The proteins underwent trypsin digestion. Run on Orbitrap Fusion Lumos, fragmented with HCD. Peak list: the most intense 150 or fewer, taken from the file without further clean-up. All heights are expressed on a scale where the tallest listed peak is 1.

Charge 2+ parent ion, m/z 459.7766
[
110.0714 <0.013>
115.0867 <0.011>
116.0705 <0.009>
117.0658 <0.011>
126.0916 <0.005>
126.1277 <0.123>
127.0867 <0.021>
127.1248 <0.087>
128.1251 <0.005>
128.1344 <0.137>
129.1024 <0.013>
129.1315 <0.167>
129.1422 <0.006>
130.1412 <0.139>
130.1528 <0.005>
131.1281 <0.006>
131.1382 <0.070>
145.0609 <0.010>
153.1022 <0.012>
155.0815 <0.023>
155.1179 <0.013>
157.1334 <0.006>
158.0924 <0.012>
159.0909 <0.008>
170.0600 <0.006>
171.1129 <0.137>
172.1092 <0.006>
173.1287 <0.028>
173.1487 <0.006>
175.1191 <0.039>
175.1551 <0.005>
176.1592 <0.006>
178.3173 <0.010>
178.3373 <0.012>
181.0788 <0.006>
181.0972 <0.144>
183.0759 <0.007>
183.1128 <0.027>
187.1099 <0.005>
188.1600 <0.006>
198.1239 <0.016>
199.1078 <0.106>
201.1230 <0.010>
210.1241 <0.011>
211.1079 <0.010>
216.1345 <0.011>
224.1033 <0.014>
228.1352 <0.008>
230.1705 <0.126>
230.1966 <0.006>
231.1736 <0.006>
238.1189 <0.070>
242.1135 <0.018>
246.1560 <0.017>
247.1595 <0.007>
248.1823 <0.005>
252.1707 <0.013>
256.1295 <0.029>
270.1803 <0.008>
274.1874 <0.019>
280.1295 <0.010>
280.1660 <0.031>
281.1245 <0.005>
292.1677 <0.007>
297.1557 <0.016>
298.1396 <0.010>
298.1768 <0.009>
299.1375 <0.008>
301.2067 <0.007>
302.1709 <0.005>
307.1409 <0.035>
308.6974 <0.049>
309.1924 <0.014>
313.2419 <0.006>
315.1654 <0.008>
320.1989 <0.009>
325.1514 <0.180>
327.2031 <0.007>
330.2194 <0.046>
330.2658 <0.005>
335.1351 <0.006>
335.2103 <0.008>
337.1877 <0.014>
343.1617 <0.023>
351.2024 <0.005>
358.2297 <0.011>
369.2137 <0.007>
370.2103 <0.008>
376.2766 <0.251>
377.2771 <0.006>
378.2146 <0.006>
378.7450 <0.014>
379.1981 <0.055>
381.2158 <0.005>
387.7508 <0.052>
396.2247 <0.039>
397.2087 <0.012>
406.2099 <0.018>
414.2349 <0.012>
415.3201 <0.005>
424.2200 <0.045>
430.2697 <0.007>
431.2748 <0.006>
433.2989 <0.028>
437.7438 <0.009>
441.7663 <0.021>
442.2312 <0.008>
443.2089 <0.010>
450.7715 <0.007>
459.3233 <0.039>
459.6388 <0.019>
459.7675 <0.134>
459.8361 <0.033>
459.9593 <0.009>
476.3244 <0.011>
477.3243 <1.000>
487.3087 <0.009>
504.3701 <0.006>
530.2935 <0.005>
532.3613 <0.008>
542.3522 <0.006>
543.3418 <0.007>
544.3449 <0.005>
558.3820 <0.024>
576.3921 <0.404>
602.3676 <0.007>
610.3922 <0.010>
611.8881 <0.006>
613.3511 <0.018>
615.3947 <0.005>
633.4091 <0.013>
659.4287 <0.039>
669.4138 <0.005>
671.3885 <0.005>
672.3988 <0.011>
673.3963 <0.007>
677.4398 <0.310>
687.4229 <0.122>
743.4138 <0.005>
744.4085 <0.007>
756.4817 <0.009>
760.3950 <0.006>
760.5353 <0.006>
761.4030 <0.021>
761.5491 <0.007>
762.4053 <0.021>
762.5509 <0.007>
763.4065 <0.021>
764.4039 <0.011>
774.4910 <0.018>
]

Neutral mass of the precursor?
The m/z less the proton mass (1.00728), all multiplied by 2, is 917.539 Da.

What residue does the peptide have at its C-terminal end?
K, lysine.

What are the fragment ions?
477.3243: y2, 576.3921: y3, 677.4398: y4, 376.2766: y1, 325.1514: b4-18, 129.1315: tag reporter, 181.0972: int(PT-18), 130.1412: tag reporter, 128.1344: tag reporter, 171.1129: int(PT-28), 230.1705: whole tag, 126.1277: tag reporter, 199.1078: int(PT), 127.1248: tag reporter, 131.1382: tag reporter, 238.1189: int(GPT-18), 387.7508: y5^2+, 330.2194: y4-18^2+, 424.2200: b5-18, 659.4287: y4-18, 280.1660: int(PTV-18), 256.1295: int(GPT), 173.1287: int(TV-28), 183.1128: int(TV-18), 558.3820: y3-18, 155.0815: int(GP), 343.1617: b4, 127.0867: int(GP-28), 774.4910: y5, 242.1135: b3, 224.1033: b3-18, 378.7450: y5-18^2+, 414.2349: a5, 117.0658: a2, 145.0609: b2, 201.1230: int(TV), 298.1768: int(PTV), 756.4817: y5-18, 442.2312: b5, 315.1654: a4, 450.7715: precursor-18^2+, 129.1422: tag reporter, 377.2771: y1 iso1, 231.1736: whole tag iso1, 128.1251: tag reporter, 302.1709: int(TVT)

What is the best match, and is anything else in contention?
1) SGPTVTK(+229.16), 0.95

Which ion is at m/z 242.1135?
The ion b3 gives the peak at m/z 242.1135; it corresponds to the first 3 residues (SGP), charge 1+.

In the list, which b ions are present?
b2, b3, b4 and b5.

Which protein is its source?
Probable ATP-dependent RNA helicase DDX46 (DDX46, Q7L014), residues 257 to 263.